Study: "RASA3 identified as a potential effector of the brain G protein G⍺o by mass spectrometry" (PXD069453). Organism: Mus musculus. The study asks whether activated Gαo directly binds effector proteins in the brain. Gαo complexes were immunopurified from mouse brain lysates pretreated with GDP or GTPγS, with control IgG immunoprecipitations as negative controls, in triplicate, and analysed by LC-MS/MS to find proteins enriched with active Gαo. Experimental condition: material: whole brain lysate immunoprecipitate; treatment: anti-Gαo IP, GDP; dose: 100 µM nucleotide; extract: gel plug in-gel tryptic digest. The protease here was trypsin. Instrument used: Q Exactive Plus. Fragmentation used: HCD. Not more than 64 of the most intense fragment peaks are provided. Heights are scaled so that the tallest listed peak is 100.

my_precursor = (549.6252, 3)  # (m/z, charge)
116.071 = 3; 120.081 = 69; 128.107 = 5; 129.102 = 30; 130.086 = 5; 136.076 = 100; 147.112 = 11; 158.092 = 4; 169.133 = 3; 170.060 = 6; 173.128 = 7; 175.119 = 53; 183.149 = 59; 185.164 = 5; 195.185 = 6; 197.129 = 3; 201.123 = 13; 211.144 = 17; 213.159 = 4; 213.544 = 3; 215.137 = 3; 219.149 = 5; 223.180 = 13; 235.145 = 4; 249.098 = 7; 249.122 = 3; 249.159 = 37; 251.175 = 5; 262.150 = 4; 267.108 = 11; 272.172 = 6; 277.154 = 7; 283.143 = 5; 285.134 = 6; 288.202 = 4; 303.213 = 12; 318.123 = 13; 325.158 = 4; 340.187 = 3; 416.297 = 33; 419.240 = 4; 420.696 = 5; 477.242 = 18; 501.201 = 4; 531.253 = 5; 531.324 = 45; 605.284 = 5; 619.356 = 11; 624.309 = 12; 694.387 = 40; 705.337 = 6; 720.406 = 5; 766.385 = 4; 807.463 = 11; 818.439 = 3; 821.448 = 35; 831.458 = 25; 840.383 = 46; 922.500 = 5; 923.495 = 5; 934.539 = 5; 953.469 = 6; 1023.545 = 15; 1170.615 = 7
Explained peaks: y(1) +R = 175.119 | y(2) +K = 303.213 | y(3) +I = 416.297 | y(4) +D = 531.324 | y(5) +Y = 694.387 | y(6) +L = 807.463 | y(7) +D = 922.500 | y(8) +T = 1023.545 | y(9) +F = 1170.615 | b(2) +[+26.0157]-AL = 211.144 | b(3) +E = 340.187 | b(4) +H = 477.242 | b(5) +F = 624.309 | b(7) +TD = 840.383 | b(7)(2+) = 420.696 | b(8) +L = 953.469 | y(1)-NH3 = 158.092 | a(2) = 183.149 | internal EH-H2O = 249.098 | internal FT = 249.122 | internal LY-CO = 249.159 | internal EH = 267.108 | internal LY = 277.154 | internal HF = 285.134 | Imm-F = 120.081 | Imm-Y = 136.076 | y(7) 13C = 923.495
Best hit: [+26.0157]-ALEHFTDLYDIKR
Conf.: very likely, 85%
PTMs: an acetaldehyde adduct on the N-terminus; Calculated mass: 1645.8464 Da; Precursor error: +4.5 ppm; Bonds covered: 11 of 12; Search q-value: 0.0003; Neutral mass: 1645.854 Da